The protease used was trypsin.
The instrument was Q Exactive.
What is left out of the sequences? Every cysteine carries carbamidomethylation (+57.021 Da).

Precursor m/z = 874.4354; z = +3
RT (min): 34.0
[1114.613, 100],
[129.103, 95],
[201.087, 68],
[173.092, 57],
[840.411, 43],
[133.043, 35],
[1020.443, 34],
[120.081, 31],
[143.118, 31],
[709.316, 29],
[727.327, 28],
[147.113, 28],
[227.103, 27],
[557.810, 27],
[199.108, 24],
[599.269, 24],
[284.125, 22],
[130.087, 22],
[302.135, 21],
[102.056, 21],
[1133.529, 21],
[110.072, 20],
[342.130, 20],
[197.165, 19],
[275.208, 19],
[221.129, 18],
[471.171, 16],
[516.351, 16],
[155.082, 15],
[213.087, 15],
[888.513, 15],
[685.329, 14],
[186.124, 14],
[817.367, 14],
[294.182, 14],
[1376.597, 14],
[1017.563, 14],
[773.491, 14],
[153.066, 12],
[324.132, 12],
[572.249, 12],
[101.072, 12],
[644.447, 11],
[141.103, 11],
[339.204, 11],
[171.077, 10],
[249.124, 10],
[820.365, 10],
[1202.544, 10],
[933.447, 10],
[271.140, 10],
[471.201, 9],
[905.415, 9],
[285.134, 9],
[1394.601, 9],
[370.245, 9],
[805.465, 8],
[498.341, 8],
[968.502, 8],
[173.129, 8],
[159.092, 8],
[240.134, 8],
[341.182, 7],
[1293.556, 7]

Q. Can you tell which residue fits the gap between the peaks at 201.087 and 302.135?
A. Difference 101.048, in line with threonine (T) (residue mass 101.048).

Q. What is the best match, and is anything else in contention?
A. AETFTFHADICTLPEDEKQIKK
Certainty: 99%

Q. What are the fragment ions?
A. imm(Q) at 101.072; imm(E) at 102.056; imm(H) at 110.072; imm(F) at 120.081; y1-18 at 129.103; y1-17 at 130.087; imm(C(cam)) at 133.043; y1 at 147.113; a2 at 173.092; int(PE-28) at 199.108; b2 at 201.087; int(TF-28) at 221.129; int(PE) at 227.103; int(TF) at 249.124; y2 at 275.208; b3-18 at 284.125; int(FH) at 285.134; b3 at 302.135; int(HAD) at 324.132; int(PED) at 342.130; int(KQI) at 370.245; int(PEDE) at 471.171; int(FHAD) at 471.201; y4-18 at 498.341; y4 at 516.351; y9^2 at 557.810; int(PEDEK) at 599.269; y5 at 644.447; int(PEDEKQ) at 727.327; y6 at 773.491; y7 at 888.513; b8 at 905.415; y8 at 1017.563; b9 at 1020.443; y9 at 1114.613; b10 at 1133.529; b11 at 1293.556; b12-18 at 1376.597; b12 at 1394.601

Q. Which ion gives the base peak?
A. m/z 1114.613 is assigned as y9, that is, the last 9 residues (PEDEKQIKK), charge 1+.

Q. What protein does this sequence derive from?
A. Albumin (ALB, P35747), residues 527 to 548.

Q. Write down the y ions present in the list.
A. y1, y2, y4, y5, y6, y7, y8 and y9.